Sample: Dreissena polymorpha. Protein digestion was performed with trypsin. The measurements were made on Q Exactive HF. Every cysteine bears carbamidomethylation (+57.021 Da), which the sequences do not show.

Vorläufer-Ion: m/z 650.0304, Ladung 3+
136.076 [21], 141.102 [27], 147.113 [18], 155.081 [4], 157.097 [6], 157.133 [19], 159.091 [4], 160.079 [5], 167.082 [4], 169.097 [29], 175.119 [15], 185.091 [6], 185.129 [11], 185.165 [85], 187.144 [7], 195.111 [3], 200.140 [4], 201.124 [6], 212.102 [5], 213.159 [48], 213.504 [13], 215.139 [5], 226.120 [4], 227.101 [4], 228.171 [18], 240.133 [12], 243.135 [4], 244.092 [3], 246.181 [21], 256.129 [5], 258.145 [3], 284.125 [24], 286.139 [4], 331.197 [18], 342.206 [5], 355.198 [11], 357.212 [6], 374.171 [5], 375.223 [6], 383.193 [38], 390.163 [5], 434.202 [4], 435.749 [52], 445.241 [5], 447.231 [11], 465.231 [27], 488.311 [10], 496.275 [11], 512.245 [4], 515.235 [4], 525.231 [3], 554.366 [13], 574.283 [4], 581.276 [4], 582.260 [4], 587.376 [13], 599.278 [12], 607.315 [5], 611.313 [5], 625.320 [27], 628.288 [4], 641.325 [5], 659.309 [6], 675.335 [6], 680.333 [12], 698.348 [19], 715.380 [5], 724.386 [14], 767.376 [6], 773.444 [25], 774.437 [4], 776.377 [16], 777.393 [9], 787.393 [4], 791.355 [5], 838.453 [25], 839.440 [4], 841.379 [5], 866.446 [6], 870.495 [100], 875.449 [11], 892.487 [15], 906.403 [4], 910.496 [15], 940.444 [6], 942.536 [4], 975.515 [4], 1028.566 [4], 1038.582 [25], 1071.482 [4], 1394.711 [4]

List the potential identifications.
VIVKNPDGSPAPGEVIEVK (0.99)

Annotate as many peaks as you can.
870.495 (y8), 185.165 (a2), 435.749 (y8++), 213.159 (b2), 383.193 (int(PGEV)), 169.097 (int(PA)), 141.102 (int(PA-CO)), 625.320 (int(PGEVIE)), 773.444 (y7), 1038.582 (y10), 284.125 (int(PGE)), 246.181 (y2), 147.113 (y1), 892.487 (b9-H2O), 910.496 (b9), 587.376 (y5), 554.366 (b5), 496.275 (int(PGEVI)), 488.311 (y4), 185.091 (int(SP)), 157.097 (int(SP-CO)), 357.212 (y3-H2O), 375.223 (y3), 212.102 (int(NP)), 256.129 (int(SPA)), 215.139 (int(IE-CO)), 226.120 (int(APG)), 1394.711 (y14), 155.081 (int(PG)), 167.082 (int(SP-H2O)), 243.135 (int(IE)), 286.139 (int(GEV)), 525.231 (int(PDGSPA))
Apparently also in the isolation window: VKYGYDDVMVTTENPSK/3 at m/z 649.31, with 228.171 (b2), 331.197 (y3), 445.241 (y4), 574.283 (y5), 675.335 (y6), 776.377 (y7), 875.449 (y8), 940.444 (b8), 1071.482 (b9)